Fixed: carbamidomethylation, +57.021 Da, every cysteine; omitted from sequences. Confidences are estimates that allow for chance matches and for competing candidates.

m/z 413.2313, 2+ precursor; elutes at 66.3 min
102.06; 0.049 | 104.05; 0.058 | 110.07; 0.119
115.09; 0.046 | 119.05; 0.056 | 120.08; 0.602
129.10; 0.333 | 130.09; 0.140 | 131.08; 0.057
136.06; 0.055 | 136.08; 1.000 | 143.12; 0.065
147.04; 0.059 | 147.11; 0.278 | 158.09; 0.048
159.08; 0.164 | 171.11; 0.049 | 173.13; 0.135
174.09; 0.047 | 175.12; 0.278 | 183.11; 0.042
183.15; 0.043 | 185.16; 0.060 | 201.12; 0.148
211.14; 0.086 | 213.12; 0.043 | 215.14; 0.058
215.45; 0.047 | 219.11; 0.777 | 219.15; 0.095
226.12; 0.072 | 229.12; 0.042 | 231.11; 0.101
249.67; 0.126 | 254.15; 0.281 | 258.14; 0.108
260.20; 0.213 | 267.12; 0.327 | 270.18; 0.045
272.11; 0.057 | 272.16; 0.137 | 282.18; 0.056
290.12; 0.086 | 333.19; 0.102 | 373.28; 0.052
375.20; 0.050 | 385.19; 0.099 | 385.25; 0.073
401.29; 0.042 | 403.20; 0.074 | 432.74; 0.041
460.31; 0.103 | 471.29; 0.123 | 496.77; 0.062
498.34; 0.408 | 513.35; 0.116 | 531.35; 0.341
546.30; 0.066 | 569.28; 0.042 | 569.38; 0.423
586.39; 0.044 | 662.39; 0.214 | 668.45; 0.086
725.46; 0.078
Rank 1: YMASLIK
Certainty: very strong, 99%
Calculated mass: 824.4466 Da; Error: +1.7 ppm; Bonds covered: 6 of 6; Source protein: Omega-crystallin (DPMN_137936, A0A9D4G6D6); Position in protein: 195-201; Observed mass: 824.448 Da
Ion assignments: y1 = 147.11 | y2 = 260.20 | y3 = 373.28 | y4 = 460.31 | y5 = 531.35 | y6 = 662.39 | y1-18 = 129.10 | y1-17 = 130.09 | a2 = 267.12 | int ASL-18 = 254.15 | int MAS-18 = 272.11 | int ASL = 272.16 | int MAS = 290.12 | int MASL = 403.20 | Imm-M = 104.05 | Imm-Y = 136.08

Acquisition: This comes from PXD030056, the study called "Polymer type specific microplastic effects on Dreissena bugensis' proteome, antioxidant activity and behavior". The biological source of the sample is Dreissena rostriformis bugensis. Quagga mussels (Dreissena bugensis) were exposed for nine days to microplastic particles of polyamide, polyethylene terephthalate, polystyrene or polylactic acid, or to ground mussel shell as a natural particle control. Behaviour, antioxidant enzyme activity and the digestive gland proteome were compared between exposure groups. Recorded for this sample: material: digestive gland. Protease used: trypsin. The experiment used Q Exactive HF-X as its mass spectrometer.